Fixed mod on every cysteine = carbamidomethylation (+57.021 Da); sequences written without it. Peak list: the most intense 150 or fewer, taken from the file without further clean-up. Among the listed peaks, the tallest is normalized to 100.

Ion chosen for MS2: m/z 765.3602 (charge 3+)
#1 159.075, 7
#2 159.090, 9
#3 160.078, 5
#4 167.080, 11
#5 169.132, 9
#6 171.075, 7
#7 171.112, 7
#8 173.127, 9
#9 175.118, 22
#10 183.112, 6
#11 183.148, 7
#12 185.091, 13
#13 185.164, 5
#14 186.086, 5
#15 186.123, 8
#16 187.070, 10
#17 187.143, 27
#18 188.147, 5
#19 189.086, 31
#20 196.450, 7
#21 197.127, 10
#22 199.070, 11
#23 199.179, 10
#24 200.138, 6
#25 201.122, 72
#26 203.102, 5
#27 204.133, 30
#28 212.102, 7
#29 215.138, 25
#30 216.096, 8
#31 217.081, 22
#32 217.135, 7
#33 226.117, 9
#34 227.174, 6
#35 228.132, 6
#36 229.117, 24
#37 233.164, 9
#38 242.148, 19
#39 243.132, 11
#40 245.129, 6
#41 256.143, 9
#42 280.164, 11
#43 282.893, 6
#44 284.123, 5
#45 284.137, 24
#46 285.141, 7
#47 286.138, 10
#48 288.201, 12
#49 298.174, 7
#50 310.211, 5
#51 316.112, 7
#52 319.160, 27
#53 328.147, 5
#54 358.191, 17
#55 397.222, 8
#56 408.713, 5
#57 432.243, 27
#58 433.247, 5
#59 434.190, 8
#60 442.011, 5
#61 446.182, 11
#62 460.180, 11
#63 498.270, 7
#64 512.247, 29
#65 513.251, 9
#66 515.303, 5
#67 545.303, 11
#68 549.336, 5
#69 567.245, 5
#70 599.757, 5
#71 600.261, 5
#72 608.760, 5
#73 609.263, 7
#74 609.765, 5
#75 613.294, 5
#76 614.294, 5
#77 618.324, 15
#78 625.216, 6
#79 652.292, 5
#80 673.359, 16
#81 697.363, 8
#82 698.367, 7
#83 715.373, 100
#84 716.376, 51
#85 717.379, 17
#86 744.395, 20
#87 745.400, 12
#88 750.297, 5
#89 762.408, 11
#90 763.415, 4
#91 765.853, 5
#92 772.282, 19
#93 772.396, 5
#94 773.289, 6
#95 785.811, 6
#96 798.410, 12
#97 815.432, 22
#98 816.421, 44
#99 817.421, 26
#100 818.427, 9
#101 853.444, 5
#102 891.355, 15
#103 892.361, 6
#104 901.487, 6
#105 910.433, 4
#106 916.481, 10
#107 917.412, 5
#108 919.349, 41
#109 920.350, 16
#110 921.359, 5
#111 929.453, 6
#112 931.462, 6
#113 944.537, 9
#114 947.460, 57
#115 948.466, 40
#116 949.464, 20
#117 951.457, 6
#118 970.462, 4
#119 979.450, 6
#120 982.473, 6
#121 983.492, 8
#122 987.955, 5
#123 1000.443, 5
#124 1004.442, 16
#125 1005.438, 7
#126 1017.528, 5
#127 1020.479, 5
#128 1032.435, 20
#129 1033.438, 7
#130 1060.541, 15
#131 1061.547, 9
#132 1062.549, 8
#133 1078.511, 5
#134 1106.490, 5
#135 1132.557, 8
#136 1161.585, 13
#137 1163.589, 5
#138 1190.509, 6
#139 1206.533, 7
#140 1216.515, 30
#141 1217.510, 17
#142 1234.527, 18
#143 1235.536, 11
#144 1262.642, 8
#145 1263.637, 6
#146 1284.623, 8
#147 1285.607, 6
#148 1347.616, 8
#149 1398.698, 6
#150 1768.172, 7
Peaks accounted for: none made
Likeliest peptide: unknown
Precursor neutral mass: 2293.059 Da

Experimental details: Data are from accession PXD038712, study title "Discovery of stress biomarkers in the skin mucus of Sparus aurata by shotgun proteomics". The biological source of the sample is Sparus aurata. Enzyme: trypsin. Analysis was carried out on Q Exactive.